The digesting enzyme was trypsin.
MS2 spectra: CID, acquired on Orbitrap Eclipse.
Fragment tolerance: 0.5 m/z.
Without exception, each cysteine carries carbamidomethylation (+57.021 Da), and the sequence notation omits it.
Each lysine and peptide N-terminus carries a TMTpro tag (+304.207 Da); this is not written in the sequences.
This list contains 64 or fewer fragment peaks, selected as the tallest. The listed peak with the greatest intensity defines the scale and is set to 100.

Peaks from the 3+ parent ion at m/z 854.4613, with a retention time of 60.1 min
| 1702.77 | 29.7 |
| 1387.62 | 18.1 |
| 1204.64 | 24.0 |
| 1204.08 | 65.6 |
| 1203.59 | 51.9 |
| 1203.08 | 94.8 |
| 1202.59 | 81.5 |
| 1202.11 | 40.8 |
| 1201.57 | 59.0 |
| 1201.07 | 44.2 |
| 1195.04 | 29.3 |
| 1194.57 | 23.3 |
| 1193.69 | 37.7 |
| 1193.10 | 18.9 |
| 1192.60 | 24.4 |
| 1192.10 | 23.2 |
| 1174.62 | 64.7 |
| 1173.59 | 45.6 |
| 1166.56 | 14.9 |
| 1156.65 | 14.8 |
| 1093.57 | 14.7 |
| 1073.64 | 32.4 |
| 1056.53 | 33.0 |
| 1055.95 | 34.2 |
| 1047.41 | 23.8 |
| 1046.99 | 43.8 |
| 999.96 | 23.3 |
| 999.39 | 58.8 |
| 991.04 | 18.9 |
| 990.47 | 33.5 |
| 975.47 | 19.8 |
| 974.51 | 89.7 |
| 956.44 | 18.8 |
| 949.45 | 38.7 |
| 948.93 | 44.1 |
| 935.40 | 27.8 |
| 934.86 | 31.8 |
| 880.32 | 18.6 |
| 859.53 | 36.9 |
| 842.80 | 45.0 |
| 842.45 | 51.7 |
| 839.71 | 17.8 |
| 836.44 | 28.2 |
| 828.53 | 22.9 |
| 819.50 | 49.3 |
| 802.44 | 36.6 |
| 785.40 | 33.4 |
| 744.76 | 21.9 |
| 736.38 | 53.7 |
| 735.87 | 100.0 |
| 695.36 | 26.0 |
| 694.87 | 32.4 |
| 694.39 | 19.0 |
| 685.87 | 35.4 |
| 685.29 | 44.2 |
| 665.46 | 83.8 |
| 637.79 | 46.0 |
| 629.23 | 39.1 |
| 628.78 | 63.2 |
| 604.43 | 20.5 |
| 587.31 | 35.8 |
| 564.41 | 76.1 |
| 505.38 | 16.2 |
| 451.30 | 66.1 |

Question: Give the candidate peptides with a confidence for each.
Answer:
1) AEVSHTEDTITVDGHTIK (confidence 99%)

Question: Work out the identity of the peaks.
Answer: 974.51: y_6; 665.46: y_3; 564.41: y_2; 451.30: y_1; 1174.62: y_8; 999.39: b_16^2; 637.79: b_9^2; 1173.59: b_8; 948.93: b_15^2; 859.53: y_5; 802.44: y_4; 587.31: b_8^2; 1055.95: b_17^2; 1073.64: y_7; 1702.77: b_13; 695.36: y_10^2; 828.53: b_5; 744.76: b_11^2; 604.43: b_3; 975.47: y_6 iso1; 694.39: b_10^2; 956.44: y_6-H2O; 880.32: b_14^2; 1387.62: b_10; 505.38: b_2; 1156.65: y_8-H2O; 1093.57: y_17^2